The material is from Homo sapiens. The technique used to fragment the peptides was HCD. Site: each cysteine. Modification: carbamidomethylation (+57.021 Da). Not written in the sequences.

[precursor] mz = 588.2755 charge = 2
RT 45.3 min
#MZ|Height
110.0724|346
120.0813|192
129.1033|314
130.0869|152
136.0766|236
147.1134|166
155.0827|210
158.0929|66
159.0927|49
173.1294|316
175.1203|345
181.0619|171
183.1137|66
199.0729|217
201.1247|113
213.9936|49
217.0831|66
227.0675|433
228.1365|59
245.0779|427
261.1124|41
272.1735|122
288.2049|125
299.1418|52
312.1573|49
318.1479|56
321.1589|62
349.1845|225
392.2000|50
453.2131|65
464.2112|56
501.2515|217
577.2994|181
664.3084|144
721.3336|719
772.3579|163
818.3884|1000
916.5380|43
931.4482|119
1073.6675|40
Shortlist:
1) Q(deam)DLPGYYYR 0.99
Mods: deamidation on Q1; Chemical formula: C55H74N12O17; Observed mass: 1174.536 Da; Stretches of unproven order: Q1-D2
Annotation: 818.3884 -> y6 | 721.3336 -> y5 | 227.0675 -> b2-18 | 245.0779 -> b2 | 175.1203 -> y1 | 136.0766 -> imm(Y) | 501.2515 -> y3 | 155.0827 -> internal-PG | 664.3084 -> y4 | 158.0929 -> y1-17 | 217.0831 -> a2 | 321.1589 -> y2-17 | 318.1479 -> internal-PGY